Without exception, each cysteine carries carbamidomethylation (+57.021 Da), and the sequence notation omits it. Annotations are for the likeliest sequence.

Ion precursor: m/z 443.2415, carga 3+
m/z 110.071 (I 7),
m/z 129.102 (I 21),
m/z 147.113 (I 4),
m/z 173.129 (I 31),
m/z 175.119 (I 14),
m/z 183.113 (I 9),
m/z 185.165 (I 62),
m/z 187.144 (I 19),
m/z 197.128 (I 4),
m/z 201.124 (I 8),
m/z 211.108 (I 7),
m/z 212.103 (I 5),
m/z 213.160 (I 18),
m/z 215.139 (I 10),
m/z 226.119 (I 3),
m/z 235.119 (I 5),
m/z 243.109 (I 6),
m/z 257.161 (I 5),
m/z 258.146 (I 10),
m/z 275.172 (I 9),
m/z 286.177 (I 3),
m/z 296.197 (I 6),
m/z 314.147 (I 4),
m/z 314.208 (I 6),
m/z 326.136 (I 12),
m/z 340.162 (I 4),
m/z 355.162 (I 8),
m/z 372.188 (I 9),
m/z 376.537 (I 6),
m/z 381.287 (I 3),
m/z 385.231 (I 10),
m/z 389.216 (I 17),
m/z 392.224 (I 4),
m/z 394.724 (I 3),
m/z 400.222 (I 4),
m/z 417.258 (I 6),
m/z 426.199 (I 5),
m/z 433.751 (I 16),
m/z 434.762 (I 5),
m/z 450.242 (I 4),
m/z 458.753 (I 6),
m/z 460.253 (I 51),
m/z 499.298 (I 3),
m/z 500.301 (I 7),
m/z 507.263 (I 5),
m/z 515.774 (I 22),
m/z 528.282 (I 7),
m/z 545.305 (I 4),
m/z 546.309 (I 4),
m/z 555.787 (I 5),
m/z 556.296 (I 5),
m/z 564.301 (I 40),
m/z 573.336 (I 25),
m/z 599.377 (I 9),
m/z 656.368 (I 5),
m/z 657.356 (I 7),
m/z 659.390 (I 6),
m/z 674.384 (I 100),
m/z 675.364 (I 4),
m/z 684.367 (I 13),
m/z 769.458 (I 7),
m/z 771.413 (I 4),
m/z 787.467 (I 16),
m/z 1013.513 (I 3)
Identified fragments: 175.119 -> y1, 394.724 -> y6 2+, 458.753 -> y7 2+, 515.774 -> y8 2+, 564.301 -> y9 2+, 376.537 -> y9 3+, 201.124 -> b2, 771.413 -> y6-NH3, 450.242 -> y7-NH3 2+, 1013.513 -> y8-NH3, 507.263 -> y8-NH3 2+, 555.787 -> y9-NH3 2+, 183.113 -> b2-H2O, 173.129 -> a2, 340.162 -> int PNQ
Candidates, best first:
1) SLPNQLNETRR (0.99)
Share of listed intensity explained: 22%; Backbone bonds with an ion: 5 of 10; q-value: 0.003; Source protein: Uncharacterized protein Rv2411c (Rv2411c, P9WLA9); Location: 5-15; Precursor neutral mass: 1326.703 Da

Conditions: Sample source (organism): Mycobacterium tuberculosis H37Rv. Digested with trypsin. Instrument used: Orbitrap Eclipse.